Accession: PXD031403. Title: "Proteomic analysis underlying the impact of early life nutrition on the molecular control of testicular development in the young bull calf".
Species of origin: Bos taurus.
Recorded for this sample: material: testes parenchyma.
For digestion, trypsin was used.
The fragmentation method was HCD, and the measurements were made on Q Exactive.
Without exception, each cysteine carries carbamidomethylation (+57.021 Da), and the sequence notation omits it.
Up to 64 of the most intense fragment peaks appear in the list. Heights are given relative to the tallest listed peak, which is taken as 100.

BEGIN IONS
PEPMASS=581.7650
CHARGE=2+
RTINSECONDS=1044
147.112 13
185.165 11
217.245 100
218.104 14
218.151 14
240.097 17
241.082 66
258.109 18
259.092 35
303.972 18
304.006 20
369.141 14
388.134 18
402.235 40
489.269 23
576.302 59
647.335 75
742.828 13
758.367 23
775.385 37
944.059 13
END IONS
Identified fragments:
* 147.112 = y1 +K
* 218.151 = y2 +A
* 402.235 = y4 +PS
* 489.269 = y5 +S
* 576.302 = y6 +S
* 647.335 = y7 +A
* 775.385 = y8 +Q
* 259.092 = b2 +[Acetyl]-SE
* 388.134 = b3 +E
* 758.367 = y8-NH3
* 241.082 = b2-H2O
* 240.097 = internal EQ-H2O
* 258.109 = internal EQ
Putative peptide: [Acetyl]-SEEQASSPSAK
Confidence: confident
Modified residues: acetylation on the N-terminus; Chemical formula: C46H75N13O22; Monoisotopic mass: 1161.5150 Da; Share of listed intensity explained: 68%; Cleavages seen: 8 of 10; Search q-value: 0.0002; Order not shown by the fragments: S1-E2, P8-S9